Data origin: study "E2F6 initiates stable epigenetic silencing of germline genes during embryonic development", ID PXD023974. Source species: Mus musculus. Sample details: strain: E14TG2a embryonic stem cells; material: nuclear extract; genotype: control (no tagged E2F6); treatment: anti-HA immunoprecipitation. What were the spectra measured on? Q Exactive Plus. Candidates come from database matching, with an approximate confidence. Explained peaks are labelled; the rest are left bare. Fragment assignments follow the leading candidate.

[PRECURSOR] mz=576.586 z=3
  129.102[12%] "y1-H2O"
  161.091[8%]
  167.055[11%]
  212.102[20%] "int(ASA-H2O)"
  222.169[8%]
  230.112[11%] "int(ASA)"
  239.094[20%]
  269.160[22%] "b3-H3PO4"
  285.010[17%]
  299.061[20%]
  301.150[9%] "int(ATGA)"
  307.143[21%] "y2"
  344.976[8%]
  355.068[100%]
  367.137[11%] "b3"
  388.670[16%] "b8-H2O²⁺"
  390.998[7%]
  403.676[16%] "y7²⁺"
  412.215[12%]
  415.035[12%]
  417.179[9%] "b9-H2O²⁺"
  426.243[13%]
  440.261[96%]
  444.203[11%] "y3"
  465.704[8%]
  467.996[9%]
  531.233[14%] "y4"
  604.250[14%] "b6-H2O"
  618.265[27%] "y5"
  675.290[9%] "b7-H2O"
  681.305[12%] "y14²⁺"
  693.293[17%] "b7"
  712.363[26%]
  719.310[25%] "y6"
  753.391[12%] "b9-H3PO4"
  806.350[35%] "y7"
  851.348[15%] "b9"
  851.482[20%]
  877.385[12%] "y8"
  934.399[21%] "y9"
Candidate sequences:
1) KGT(ph)PASATGASTSSHC(cam)K [99%]
Modifications: phosphorylation on T3 and carbamidomethylation on C16 | Chemical formula: C65H111N22O29PS | Monoisotopic mass: 1726.7346 Da | Intensity explained: 48% | Taxon: Mus musculus